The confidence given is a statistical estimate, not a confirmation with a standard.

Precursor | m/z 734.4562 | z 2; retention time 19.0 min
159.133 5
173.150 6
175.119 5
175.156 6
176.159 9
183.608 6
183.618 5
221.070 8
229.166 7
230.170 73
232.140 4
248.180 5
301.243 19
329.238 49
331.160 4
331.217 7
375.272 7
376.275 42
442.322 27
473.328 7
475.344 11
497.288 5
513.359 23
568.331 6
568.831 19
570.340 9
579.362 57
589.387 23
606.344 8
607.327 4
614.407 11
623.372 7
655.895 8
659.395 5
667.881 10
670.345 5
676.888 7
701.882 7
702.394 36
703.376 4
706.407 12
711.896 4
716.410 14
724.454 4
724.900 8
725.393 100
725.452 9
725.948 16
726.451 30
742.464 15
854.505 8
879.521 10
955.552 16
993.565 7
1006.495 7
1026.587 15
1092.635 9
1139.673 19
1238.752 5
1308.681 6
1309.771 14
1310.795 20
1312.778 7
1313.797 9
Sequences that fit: {"[TMT6plex]-VLATQHNVK[TMT6plex]": 0.99}
Calculated monoisotopic mass: 1466.8975 Da
Precursor mass error: +0.2 ppm
Observed mass: 1466.898 Da
Annotated peaks:
230.170: cleaved tag
301.243: a1
329.238: b1
376.275: y1
442.322: b2
475.344: y2
497.288: b7++
513.359: b3
570.340: y8++
589.387: y3
614.407: b4
724.454: b5-H2O
725.452: precursor-H2O++
725.948: precursor-NH3++
726.451: y4
742.464: b5
854.505: y5
879.521: b6
955.552: y6
993.565: b7
1026.587: y7
1092.635: b8
1139.673: y8

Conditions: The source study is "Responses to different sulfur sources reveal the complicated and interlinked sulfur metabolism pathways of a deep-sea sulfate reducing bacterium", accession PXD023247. Species of origin: Oceanidesulfovibrio marinus. Proteins were cut into peptides with trypsin. The instrument was Q Exactive Plus, and the fragmentation method was HCD.